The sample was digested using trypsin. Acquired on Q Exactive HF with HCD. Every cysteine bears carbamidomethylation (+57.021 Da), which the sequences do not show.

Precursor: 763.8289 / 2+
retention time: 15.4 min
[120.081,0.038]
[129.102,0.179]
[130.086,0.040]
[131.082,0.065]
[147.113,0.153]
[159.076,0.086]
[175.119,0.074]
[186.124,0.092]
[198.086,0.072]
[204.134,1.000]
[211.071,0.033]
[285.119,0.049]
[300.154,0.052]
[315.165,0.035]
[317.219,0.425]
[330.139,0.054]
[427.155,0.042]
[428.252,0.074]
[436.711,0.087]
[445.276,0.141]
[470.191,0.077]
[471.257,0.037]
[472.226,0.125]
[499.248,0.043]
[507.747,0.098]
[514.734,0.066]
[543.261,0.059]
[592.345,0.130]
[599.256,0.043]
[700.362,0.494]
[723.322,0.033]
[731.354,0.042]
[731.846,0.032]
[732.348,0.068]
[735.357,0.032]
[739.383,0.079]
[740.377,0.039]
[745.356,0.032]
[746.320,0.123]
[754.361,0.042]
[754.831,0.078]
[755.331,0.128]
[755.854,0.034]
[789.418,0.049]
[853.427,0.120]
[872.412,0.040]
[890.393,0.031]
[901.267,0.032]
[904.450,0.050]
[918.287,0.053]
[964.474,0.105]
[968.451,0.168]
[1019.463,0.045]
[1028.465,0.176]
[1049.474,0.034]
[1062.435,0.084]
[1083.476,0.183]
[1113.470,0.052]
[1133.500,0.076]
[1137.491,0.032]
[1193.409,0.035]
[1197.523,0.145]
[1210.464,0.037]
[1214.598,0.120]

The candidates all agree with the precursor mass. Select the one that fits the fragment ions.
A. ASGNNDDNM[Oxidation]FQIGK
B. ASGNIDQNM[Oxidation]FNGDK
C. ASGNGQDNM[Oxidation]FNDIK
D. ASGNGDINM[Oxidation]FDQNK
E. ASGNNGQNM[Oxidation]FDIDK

The peptide is ASGNNDDNM[Oxidation]FQIGK (A). Ion matches (b and y): 12 for A, 5 for B, 5 for C, 5 for D and 6 for E.

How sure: high, 99%
Annotation:
imm(F)	120.081
y1-H2O+	129.102
y1-NH3+	130.086
a2+	131.082
y1+	147.113
b2+	159.076
y2-H2O+	186.124
b3-H2O+	198.086
y2+	204.134
y3+	317.219
b4+	330.139
b5-NH3+	427.155
y4-NH3+	428.252
y4+	445.276
y5+	592.345
y6+	739.383
precursor-H2O++	754.831
precursor-H2O++ M+1	755.331
y7+	853.427
y8-CH4SO+	904.450
b9-NH3+	918.287
y8+	968.451
y9+	1083.476
b11-NH3+	1193.409
y10+	1197.523